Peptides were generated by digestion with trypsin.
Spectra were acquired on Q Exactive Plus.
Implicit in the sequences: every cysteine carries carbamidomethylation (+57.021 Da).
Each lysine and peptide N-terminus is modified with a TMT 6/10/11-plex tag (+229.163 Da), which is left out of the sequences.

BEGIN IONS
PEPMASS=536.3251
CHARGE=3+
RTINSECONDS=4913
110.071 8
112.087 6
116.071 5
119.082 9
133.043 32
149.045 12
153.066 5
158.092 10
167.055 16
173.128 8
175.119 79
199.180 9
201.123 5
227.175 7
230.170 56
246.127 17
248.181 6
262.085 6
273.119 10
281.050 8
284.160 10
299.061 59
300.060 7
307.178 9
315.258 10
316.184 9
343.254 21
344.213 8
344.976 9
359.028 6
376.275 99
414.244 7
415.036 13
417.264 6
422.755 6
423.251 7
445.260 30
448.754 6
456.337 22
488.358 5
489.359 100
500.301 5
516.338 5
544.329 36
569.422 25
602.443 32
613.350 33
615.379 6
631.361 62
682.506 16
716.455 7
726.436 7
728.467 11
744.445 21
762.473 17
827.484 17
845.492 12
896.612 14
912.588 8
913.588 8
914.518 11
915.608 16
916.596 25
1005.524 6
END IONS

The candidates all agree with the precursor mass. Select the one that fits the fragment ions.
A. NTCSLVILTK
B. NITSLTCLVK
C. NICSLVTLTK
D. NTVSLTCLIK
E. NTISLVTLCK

Final answer: D, NTVSLTCLIK. Matches (b and y ions) = 3 for A, 2 for B, 2 for C, 11 for D and 3 for E.

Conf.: 99%
Peaks accounted for: y1+ 376.28 | y2+ 489.36 | y3+ 602.44 | y4+ 762.47 | b1+ 344.21 | b2+ 445.26 | b3+ 544.33 | b4+ 631.36 | b5+ 744.45 | b6+ 845.49 | b7+ 1005.52 | b4-H2O+ 613.35 | b5-H2O+ 726.44 | b6-H2O+ 827.48 | a2+ 417.26 | a3+ 516.34 | a5+ 716.46 | internal TV-CO 173.13 | internal LI-CO 199.18 | internal TV 201.12 | internal LI 227.18 | internal TC 262.09 | C(cam) immonium 133.04 | cleaved tag 230.17